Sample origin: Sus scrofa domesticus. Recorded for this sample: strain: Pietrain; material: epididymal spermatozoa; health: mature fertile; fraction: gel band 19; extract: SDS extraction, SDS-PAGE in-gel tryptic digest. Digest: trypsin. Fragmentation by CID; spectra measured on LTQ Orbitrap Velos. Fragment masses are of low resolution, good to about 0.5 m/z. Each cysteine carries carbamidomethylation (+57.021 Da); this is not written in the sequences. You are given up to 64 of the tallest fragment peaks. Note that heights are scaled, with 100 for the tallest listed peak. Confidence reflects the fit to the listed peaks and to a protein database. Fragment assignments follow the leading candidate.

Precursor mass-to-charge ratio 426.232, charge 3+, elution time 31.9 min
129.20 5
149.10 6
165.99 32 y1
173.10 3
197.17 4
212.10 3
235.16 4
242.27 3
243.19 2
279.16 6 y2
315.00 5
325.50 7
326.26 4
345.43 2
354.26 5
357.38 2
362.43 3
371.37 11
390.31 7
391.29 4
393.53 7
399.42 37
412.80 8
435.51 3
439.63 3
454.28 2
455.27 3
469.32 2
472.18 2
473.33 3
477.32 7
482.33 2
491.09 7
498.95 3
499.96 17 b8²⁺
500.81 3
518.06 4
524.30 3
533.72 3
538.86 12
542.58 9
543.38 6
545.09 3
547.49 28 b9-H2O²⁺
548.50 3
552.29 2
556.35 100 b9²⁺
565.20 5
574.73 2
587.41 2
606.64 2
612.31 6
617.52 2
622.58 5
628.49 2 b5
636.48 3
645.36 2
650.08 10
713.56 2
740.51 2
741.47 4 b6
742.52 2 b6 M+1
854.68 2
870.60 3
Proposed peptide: KLEEKIQELM(ox) 99%
Calculated mass: 1275.6744 Da | Bond coverage: 4 of 9 | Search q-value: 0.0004 | Protein match: Thioredoxin domain-containing protein 8 (TXNDC8, A0A8D0J108) | Protein's organism: Sus scrofa | Order not fixed by the main ion series: K1-K5, Q7-E8